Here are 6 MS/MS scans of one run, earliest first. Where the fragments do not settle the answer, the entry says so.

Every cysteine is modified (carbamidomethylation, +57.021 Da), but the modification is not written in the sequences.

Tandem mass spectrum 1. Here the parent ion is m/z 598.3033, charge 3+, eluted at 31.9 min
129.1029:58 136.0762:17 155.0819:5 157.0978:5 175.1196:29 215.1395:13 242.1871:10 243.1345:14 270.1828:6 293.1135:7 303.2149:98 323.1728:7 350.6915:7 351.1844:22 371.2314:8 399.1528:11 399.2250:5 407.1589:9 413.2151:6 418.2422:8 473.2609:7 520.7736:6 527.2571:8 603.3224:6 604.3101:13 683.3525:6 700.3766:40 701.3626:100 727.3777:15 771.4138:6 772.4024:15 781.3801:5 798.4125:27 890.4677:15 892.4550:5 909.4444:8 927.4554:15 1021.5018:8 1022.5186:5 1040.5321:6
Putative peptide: LKEIYENMAPGEN[Deamidated]KR - 99%
Fragment assignments:
701.36  y6
303.21  y2
175.12  y1
351.18  y6²⁺
136.08  imm. Y
890.47  b7
772.40  y7
243.13  int(EI)
604.31  y5
215.14  int(EI-CO)
399.15  int(PGEN[Deamidated])
242.19  b2
407.16  int(YEN)
418.24  y3
371.23  b3
1021.50  b8
293.11  int(YE)
683.35  y6-H2O
155.08  int(PG)

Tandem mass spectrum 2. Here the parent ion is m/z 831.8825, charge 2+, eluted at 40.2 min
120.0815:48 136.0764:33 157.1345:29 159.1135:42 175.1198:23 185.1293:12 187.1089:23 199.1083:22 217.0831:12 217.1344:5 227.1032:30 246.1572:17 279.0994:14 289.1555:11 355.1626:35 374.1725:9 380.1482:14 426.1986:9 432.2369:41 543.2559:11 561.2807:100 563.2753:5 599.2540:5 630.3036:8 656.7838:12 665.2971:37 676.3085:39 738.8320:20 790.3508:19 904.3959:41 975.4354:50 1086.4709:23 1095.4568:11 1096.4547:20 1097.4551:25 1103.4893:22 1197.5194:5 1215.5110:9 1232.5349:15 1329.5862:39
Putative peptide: SVFPEQANNN[Deamidated]EWAR - 98%
Fragment assignments:
561.28  y4
975.44  y8
120.08  imm. F
159.11  a2
432.24  y3
904.40  y7
676.31  y5
1329.59  y11
665.30  y11²⁺
355.16  int(PEQ)
227.10  int(PE)
175.12  y1
187.11  b2
1086.47  y9-NH3
199.11  int(PE-CO)
1103.49  y9
738.83  y12²⁺
790.35  y6
246.16  y2
1232.53  y10
656.78  y11-NH3²⁺
374.17  int(FPE)
1215.51  y10-NH3
426.20  int(PEQA)

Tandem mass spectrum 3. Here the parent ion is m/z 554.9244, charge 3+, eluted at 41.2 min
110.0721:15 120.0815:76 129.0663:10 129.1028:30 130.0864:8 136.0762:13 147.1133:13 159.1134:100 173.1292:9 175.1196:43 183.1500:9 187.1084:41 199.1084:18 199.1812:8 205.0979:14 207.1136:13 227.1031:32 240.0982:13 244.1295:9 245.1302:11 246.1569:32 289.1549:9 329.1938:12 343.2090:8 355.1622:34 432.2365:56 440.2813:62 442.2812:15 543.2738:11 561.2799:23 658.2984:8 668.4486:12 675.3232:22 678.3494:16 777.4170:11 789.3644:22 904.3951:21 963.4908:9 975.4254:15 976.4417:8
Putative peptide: SVFPEQAN[Deamidated]NNEWAR - 95%
Fragment assignments:
159.11  a2
120.08  imm. F
432.24  y3
175.12  y1
187.11  b2
355.16  int(PEQ)
246.16  y2
227.10  int(PE)
561.28  y4
675.32  y5
789.36  y6
904.40  y7
199.11  int(PE-CO)
975.43  y8
543.27  y4-H2O
245.13  int(FP)
658.30  y5-NH3

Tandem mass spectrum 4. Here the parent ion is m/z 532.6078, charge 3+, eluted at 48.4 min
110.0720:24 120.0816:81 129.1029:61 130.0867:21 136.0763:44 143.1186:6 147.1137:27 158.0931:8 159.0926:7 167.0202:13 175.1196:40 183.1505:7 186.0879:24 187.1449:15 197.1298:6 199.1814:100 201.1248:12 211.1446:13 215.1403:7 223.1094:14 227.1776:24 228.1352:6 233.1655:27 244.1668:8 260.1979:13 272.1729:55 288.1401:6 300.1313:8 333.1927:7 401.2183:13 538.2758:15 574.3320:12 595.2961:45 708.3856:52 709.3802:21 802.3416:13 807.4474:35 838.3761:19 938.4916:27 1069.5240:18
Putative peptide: LIN[Deamidated]ANMMVLGHEPR - 55% or LINAN[Deamidated]MMVLGHEPR - 45%
Fragment assignments under the best match:
199.18  a2
272.17  y2
708.39  y6
595.30  y5
175.12  y1
807.45  y7
938.49  y8
110.07  imm. H
186.09  int(AN)
227.18  b2
1069.52  y9
538.28  y4
401.22  y3
158.09  y1-NH3

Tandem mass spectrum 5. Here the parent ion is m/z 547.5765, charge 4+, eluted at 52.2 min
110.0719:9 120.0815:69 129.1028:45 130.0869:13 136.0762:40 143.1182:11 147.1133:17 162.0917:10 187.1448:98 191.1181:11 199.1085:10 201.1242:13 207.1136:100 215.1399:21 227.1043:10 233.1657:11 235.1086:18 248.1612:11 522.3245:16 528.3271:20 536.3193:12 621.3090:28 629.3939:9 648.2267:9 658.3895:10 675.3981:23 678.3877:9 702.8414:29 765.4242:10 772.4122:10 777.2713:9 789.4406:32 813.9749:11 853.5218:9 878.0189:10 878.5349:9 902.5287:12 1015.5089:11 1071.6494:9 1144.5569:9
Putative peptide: TIFAKVDRLAGIINFQRPK - 90%
Fragment assignments:
187.14  a2
120.08  imm. F
129.10  y1-H2O
789.44  y6
675.40  y5
215.14  b2
528.33  y4
147.11  y1
130.09  y1-NH3
902.53  y7
813.97  y14²⁺
658.39  y17³⁺
772.41  y6-NH3
878.02  y15²⁺

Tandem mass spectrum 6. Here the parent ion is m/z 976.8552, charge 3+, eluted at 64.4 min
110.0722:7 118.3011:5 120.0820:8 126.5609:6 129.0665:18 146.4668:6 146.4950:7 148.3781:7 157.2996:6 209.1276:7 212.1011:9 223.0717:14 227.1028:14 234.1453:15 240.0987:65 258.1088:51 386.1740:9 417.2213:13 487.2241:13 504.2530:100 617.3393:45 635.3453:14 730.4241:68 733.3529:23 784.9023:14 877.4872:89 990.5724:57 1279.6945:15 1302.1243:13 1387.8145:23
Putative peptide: EQLPESAYMHQLLGLNLLFLLSQNR as its M+1 isotope - 90%
Fragment assignments:
504.25  y4
877.49  y7
730.42  y6
240.10  b2-H2O
990.57  y8
258.11  b2
617.34  y5
1387.81  y12
227.10  int(PE)
417.22  y3
487.22  y4-NH3
120.08  imm. F
110.07  imm. H

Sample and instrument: The origin of the sample is Homo sapiens. Digestion protease: trypsin. How were the ions fragmented? By HCD.